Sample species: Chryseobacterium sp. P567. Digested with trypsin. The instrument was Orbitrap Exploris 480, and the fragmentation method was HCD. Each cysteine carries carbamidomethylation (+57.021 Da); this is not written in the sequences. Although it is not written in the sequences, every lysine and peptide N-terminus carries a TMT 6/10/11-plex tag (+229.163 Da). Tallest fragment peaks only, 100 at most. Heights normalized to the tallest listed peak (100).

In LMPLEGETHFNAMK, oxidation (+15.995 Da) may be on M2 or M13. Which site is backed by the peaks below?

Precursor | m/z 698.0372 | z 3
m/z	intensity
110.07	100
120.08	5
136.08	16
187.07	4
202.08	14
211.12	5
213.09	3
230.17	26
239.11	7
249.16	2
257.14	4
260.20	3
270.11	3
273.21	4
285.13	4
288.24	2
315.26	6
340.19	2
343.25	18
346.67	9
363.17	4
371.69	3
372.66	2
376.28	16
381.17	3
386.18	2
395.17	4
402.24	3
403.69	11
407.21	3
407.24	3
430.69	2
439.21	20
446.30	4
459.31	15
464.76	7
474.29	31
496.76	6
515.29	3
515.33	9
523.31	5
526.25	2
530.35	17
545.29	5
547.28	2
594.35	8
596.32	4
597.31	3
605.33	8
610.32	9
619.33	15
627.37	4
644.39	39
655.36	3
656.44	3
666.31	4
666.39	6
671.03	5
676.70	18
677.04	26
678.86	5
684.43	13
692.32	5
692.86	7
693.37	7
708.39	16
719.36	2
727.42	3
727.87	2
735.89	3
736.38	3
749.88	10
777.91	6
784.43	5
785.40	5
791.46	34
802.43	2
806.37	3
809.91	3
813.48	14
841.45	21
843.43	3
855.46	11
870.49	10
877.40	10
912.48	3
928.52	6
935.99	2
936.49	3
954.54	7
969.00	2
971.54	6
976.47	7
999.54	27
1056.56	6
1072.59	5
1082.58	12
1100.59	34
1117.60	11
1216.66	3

Localization to M13 is in line with b2 at 474.29, b7 at 999.54 and b8 at 1100.59; localization to M2 is not. The location is M13: LMPLEGETHFNAM(ox)K.

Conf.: 0.99
Assignments:
immonium H 110.07
immonium F 120.08
int. EG 187.07
int. TH-CO 211.12
whole tag 230.17
int. TH 239.11
int. HF-CO 257.14
int. HF 285.13
a1 315.26
int. PLE 340.19
b1 343.25
y1 376.28
int. THF 386.18
a2 446.30
y2-CH4SO 459.31
y6-CH4SO^2 464.76
b2 474.29
y6^2 496.76
y7-CH4SO^2 515.29
y2 523.31
int. PLEGE 526.25
y3-CH4SO 530.35
y7^2 547.28
y3 594.35
b9-H2O^2 610.32
b9^2 619.33
y4-CH4SO 644.39
a4 656.44
parent-CH4SO^3 676.70
parent-CH4SO^3 M+1 677.04
b4 684.43
b10^2 692.86
b10^2 M+1 693.37
y4 708.39
b11^2 749.88
y12-CH4SO^2 777.91
b12^2 785.40
y5-CH4SO 791.46
y12^2 809.91
b5 813.48
y5 855.46
b6 870.49
y6-CH4SO 928.52
a7 971.54
b7 999.54
a8 1072.59
b8-H2O 1082.58
b8 1100.59